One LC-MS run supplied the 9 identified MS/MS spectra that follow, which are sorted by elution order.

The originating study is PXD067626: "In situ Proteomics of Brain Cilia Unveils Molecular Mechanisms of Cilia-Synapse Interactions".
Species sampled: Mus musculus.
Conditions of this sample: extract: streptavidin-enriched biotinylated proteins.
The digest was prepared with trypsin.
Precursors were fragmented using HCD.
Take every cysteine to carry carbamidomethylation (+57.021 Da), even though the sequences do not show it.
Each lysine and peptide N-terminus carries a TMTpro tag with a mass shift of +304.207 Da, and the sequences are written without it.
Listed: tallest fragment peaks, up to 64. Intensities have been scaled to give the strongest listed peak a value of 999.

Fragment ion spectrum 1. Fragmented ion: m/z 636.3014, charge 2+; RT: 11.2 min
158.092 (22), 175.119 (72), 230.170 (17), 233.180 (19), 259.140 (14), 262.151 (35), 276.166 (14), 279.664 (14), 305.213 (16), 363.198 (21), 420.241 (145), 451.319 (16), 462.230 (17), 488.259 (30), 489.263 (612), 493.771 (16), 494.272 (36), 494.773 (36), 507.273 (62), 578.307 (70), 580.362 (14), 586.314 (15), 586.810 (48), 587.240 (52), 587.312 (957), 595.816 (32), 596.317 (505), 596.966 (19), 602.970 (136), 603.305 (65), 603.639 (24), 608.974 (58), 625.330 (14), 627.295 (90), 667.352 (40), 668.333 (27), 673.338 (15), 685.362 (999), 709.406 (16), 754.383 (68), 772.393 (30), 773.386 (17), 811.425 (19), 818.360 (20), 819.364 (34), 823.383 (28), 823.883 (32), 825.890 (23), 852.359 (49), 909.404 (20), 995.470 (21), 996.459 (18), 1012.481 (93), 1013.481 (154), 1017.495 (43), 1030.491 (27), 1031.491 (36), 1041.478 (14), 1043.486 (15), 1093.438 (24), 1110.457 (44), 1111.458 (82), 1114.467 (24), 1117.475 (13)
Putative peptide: DS[Phospho]PPQSTR
ID confidence: confident, 99%
Fragment ions:
- y1-NH3, 158.09
- y1, 175.12
- y2-NH3, 259.14
- y2, 276.17
- intact tag, 305.21
- y3, 363.20
- b1, 420.24
- b2-H3PO4, 489.26
- b3-H3PO4, 586.31
- b2, 587.24
- precursor-H3PO4++, 587.31
- precursor-H2O++, 627.30
- y6-H2O, 667.35
- y6-NH3, 668.33
- y6, 685.36
- y7-H3PO4, 754.38
- b5-H3PO4, 811.43
- y7, 852.36
- b5, 909.40

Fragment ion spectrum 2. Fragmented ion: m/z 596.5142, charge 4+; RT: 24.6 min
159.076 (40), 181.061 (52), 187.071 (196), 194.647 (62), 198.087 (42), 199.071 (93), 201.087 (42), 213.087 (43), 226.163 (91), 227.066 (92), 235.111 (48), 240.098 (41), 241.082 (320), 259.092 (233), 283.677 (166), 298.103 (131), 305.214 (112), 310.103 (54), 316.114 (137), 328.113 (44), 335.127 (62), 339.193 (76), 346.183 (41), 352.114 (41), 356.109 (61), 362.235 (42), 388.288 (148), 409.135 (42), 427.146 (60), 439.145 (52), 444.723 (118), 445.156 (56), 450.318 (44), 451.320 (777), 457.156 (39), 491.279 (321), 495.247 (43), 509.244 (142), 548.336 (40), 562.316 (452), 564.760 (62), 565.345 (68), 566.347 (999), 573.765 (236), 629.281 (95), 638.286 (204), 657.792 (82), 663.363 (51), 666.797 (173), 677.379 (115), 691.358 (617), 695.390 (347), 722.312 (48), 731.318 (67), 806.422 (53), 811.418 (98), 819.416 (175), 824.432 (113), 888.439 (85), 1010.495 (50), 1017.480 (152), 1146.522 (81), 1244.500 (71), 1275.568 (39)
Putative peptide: GEAEQS[Phospho]EEEGEEEDK
ID confidence: confident, 99%
Fragment ions:
- internal EG-CO, 159.08
- internal EG, 187.07
- internal EA, 201.09
- y1++, 226.16
- internal EE-H2O, 241.08
- internal EE, 259.09
- y2++, 283.68
- internal EEG-H2O, 298.10
- intact tag, 305.21
- internal EEG, 316.11
- y3-H2O++, 339.19
- b1, 362.24
- internal EEEG, 445.16
- y1, 451.32
- b2, 491.28
- y2-H2O, 548.34
- b3, 562.32
- y2, 566.35
- a4, 663.36
- y3-H2O, 677.38
- b4, 691.36
- y3, 695.39
- y4-H2O, 806.42
- b5, 819.42
- y4, 824.43
- b6-H3PO4, 888.44
- y6, 1010.50
- b7-H3PO4, 1017.48
- b8-H3PO4, 1146.52
- b8, 1244.50
- b9-H3PO4, 1275.57

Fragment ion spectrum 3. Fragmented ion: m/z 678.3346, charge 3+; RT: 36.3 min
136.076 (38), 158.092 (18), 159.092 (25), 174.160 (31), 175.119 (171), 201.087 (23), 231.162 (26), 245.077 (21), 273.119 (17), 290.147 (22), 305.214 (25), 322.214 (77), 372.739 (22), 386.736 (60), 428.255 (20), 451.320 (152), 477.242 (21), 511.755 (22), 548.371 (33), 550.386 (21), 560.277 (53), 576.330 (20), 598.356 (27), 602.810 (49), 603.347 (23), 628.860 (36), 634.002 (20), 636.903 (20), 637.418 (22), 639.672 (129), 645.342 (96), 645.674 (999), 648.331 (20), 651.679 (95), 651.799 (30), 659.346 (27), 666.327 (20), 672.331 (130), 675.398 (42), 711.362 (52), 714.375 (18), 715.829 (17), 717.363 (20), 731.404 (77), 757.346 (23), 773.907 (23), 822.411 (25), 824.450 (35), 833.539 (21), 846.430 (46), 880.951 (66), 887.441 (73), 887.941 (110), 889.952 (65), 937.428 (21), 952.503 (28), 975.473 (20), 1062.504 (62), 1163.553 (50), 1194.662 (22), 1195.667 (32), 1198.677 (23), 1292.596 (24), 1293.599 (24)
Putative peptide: RIS[Phospho]ETSEDQTLVDR
ID confidence: confident, 98%
Fragment ions:
- y1-NH3, 158.09
- y1, 175.12
- b1++, 231.16
- internal ED, 245.08
- y2-NH3, 273.12
- y2, 290.15
- intact tag, 305.21
- b3-H3PO4++, 322.21
- b4-H3PO4++, 386.74
- b5-H2O++, 477.24
- b8-H3PO4++, 602.81
- y5, 603.35
- precursor-H3PO4+++, 645.67
- b8++, 651.80
- precursor-H2O+++, 672.33
- y6-NH3, 714.38
- b9++, 715.83
- b10-H3PO4++, 717.36
- y6, 731.40
- b10-H2O++, 757.35
- b11-H3PO4++, 773.91
- y7, 846.43
- b13-H3PO4++, 880.95
- y8, 975.47
- y9, 1062.50
- y10, 1163.55
- y11, 1292.60
- y11 M+1, 1293.60

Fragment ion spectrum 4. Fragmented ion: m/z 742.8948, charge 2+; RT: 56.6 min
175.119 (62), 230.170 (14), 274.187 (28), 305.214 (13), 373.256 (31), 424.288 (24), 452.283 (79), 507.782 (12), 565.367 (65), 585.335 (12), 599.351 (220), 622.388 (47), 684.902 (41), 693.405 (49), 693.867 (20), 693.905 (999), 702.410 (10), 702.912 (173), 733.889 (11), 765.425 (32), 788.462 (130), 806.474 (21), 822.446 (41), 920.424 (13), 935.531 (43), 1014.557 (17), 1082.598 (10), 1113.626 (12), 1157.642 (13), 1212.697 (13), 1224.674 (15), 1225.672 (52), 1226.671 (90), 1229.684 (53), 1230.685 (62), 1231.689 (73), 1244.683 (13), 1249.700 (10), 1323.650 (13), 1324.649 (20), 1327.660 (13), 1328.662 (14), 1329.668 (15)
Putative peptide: FIGPS[Phospho]PEVVR
ID confidence: confident, 98%
Fragment ions:
- y1, 175.12
- y2, 274.19
- intact tag, 305.21
- y3, 373.26
- a1, 424.29
- b1, 452.28
- b2, 565.37
- y5, 599.35
- b3, 622.39
- precursor-H3PO4++, 693.91
- precursor-H2O++, 733.89
- y7-H3PO4, 765.43
- b5-H3PO4, 788.46
- y8-H3PO4, 822.45
- y8, 920.42
- y9-H3PO4, 935.53
- b7-H3PO4, 1014.56
- b8-H3PO4, 1113.63
- b9-H3PO4, 1212.70

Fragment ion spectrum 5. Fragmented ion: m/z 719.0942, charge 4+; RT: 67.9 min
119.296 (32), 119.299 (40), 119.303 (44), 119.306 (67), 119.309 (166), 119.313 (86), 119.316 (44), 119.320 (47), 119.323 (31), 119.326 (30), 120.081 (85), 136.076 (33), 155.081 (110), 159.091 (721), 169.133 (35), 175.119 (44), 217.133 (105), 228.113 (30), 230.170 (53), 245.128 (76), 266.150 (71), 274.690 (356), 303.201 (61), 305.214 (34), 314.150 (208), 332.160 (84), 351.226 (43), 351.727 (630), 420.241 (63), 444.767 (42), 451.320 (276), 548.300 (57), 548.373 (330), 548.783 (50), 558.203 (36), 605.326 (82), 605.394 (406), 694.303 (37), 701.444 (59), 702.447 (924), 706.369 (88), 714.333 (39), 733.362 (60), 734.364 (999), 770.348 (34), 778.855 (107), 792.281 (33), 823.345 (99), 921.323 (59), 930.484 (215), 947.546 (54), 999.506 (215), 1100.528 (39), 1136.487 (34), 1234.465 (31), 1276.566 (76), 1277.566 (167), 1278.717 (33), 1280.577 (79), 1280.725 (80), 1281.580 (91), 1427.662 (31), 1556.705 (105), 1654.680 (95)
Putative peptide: DQGEPVS[Phospho]PSEDEPFSWPGPK
ID confidence: confident, 98%
Fragment ions:
- imm. F, 120.08
- internal PG, 155.08
- imm. W, 159.09
- internal PF-CO, 217.13
- internal PF, 245.13
- y2++, 274.69
- y3++, 303.20
- intact tag, 305.21
- internal PFS-H2O, 314.15
- internal PFS, 332.16
- y4++, 351.73
- b1, 420.24
- y5++, 444.77
- y1, 451.32
- b2, 548.30
- y2, 548.37
- internal PSEDE, 558.20
- b3, 605.33
- y3, 605.39
- y4, 702.45
- a4, 706.37
- b4, 734.36
- b6, 930.48
- b7-H3PO4, 999.51
- b11-H3PO4, 1427.66
- b12-H3PO4, 1556.71
- b12, 1654.68

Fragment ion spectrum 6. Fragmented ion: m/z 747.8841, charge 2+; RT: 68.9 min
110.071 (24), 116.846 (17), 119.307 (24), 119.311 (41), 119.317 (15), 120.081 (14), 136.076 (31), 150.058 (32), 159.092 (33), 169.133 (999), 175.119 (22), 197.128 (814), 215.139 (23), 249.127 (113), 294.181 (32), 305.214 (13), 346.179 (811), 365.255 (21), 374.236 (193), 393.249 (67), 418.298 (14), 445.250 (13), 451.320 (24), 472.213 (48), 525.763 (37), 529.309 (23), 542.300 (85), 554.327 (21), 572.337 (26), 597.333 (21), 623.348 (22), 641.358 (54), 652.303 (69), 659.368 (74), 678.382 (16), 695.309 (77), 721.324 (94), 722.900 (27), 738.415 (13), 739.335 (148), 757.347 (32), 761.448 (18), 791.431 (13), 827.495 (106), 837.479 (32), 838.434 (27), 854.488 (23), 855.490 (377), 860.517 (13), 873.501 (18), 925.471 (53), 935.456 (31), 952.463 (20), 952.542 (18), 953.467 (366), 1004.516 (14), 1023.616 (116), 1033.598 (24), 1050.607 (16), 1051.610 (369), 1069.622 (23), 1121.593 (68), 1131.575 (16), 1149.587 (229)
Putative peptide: S[Phospho]PTSPVPVPVM
ID confidence: confident, 99%
Fragment ions:
- y1, 150.06
- internal PV-CO, 169.13
- internal PV, 197.13
- y2, 249.13
- internal PVP, 294.18
- intact tag, 305.21
- y3, 346.18
- internal PVPV, 393.25
- y4, 445.25
- b1, 472.21
- y5, 542.30
- b3-H3PO4, 572.34
- b3-H2O, 652.30
- b4-H3PO4, 659.37
- y7, 738.42
- b4-H2O, 739.34
- b4, 757.35
- b6-H3PO4, 855.49
- a6, 925.47
- b6-H2O, 935.46
- b7-H3PO4, 952.54
- b6, 953.47
- b8-H3PO4, 1051.61
- a8, 1121.59
- b8-H2O, 1131.58
- b8, 1149.59

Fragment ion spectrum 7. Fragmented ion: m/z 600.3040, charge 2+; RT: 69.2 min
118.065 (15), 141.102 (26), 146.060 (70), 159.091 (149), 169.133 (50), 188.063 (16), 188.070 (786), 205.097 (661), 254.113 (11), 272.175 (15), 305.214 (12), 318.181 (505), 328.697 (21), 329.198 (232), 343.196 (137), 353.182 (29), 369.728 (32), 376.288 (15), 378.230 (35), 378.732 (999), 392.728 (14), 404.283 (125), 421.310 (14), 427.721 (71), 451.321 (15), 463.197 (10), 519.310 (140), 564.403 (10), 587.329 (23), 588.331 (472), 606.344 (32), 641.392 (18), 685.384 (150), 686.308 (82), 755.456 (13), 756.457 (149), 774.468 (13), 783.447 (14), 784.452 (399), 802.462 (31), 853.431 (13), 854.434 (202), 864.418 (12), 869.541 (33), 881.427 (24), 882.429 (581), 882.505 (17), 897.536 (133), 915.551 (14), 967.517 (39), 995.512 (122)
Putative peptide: VDS[Phospho]PVLW
ID confidence: confident, 99%
Fragment ions:
- imm. W, 159.09
- y1, 205.10
- intact tag, 305.21
- y2, 318.18
- a1, 376.29
- b1, 404.28
- b2, 519.31
- b3-H3PO4, 588.33
- b4-H3PO4, 685.38
- b3, 686.31
- b5-H3PO4, 784.45
- a5, 854.43
- b5-H2O, 864.42
- b5, 882.43
- b6-H3PO4, 897.54
- a6, 967.52
- b6, 995.51

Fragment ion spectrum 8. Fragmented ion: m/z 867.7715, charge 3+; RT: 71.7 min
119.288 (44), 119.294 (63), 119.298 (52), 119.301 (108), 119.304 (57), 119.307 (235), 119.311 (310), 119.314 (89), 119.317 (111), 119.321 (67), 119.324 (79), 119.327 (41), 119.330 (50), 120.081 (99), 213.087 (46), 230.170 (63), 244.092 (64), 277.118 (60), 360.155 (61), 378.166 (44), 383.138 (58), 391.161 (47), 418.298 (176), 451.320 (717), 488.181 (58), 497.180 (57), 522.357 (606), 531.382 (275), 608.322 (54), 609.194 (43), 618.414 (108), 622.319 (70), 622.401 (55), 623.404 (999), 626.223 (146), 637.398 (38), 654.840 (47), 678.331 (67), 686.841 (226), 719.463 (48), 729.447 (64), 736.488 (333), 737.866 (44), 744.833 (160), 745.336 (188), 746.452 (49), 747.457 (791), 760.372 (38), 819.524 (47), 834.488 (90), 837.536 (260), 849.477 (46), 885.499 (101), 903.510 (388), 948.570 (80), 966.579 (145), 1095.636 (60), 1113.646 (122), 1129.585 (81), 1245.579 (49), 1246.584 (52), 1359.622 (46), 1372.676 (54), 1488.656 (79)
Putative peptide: LISESS[Phospho]PM[Oxidation]NEFETLTAK
ID confidence: fairly confident, 95%
Fragment ions:
- imm. F, 120.08
- internal NE, 244.09
- internal EF, 277.12
- internal FET-H2O, 360.16
- internal FET, 378.17
- internal NEF, 391.16
- b1, 418.30
- y1, 451.32
- internal PM[Oxidation]NE, 488.18
- y2, 522.36
- b2, 531.38
- b3, 618.41
- y3, 623.40
- y4-NH3, 719.46
- b4-H2O, 729.45
- y4, 736.49
- b4, 747.46
- y5-H2O, 819.52
- b5, 834.49
- y5, 837.54
- b6-H3PO4, 903.51
- y6-H2O, 948.57
- y6, 966.58
- y7-H2O, 1095.64
- y7, 1113.65
- b8, 1245.58
- b8 M+1, 1246.58
- b9, 1359.62
- b10, 1488.66

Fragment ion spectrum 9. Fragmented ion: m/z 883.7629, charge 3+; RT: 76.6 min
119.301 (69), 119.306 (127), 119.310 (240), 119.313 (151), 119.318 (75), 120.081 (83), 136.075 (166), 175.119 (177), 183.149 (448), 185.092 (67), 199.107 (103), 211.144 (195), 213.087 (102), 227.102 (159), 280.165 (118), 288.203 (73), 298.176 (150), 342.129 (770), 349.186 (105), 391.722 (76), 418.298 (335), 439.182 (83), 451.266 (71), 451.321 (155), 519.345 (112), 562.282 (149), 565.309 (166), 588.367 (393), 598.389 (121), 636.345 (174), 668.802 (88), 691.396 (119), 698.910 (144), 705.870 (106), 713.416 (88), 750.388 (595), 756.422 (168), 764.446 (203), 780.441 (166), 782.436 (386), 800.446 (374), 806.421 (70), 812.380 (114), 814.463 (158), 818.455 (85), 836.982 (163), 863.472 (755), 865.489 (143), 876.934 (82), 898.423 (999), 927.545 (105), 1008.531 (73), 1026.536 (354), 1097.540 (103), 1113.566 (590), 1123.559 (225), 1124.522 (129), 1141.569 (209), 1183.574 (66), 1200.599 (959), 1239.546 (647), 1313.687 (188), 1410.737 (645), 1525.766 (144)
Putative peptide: LTS[Phospho]PDPEDPLSSYINANYIR
ID confidence: confident, 98%
Fragment ions:
- imm. Y, 136.08
- y1, 175.12
- internal PL-CO, 183.15
- internal PD-CO, 185.09
- internal PE-CO, 199.11
- internal PL, 211.14
- internal PD, 213.09
- internal PE, 227.10
- internal PLS-H2O, 280.17
- y2, 288.20
- internal PLS, 298.18
- internal DPE, 342.13
- b1, 418.30
- internal PDPE, 439.18
- y3, 451.27
- b2, 519.35
- y4, 565.31
- b3-H3PO4, 588.37
- y5, 636.35
- y12++, 705.87
- y6, 750.39
- b5-H3PO4, 800.45
- y7, 863.47
- b5, 898.42
- y8, 1026.54
- y9, 1113.57
- b7, 1124.52
- b8-H3PO4, 1141.57
- y10-NH3, 1183.57
- y10, 1200.60
- b8, 1239.55
- y11, 1313.69
- y12, 1410.74
- y13, 1525.77